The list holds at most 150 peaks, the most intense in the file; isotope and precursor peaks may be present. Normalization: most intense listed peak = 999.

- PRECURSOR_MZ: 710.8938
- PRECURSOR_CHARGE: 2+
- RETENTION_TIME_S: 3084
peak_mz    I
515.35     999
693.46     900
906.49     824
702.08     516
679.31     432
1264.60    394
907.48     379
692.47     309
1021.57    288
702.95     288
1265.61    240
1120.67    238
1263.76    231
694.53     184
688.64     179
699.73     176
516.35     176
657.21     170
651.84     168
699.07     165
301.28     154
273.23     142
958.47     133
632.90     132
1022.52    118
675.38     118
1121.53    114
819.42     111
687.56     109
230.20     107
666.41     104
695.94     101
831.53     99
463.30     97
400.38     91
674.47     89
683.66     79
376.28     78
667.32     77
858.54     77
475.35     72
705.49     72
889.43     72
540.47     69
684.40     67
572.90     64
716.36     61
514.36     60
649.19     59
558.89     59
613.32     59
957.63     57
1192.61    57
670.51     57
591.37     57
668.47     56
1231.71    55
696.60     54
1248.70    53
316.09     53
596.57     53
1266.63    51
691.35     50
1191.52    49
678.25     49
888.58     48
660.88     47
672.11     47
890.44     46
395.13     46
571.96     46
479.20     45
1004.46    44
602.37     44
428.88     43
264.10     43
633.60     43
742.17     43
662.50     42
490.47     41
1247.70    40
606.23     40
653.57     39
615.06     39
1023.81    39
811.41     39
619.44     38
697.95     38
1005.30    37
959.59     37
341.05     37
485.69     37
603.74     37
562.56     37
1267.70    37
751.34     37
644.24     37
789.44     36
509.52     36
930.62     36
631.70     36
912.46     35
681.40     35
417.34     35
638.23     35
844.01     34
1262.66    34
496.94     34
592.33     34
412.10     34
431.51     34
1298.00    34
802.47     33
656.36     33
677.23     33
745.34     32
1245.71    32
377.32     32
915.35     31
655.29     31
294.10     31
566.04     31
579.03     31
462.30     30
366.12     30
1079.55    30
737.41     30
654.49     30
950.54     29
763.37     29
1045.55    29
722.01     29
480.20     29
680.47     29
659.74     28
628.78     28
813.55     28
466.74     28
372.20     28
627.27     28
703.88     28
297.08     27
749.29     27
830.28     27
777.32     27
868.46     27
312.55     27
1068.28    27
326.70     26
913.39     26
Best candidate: (+229.16)-AVDSNNQSK(+229.16)
Confidence: very strong, 99%
Mass error: +0.5 ppm; Share of listed intensity explained: 34%; Bond coverage: 8 of 8; Observed mass: 1419.773 Da; Residues whose order the peaks leave open: none
What each peak is:
515.35	b3
906.49	y6
702.08	prec-H2O++
907.48	y6 isotope
1021.57	y7
1120.67	y8
516.35	b3 isotope
301.28	b1
273.23	a1
958.47	b7
1022.52	y7 isotope
1121.53	y8 isotope
819.42	y5
463.30	y2
400.38	b2
376.28	y1
705.49	y4
716.36	b5
591.37	y3
602.37	b4
959.59	b7 isotope
1045.55	b8

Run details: The origin of the sample is Homo sapiens. The digesting enzyme was trypsin. For these measurements the instrument was Orbitrap Fusion and fragmentation was done by CID. Fragments were measured at unit resolution, so match them within 0.5 m/z.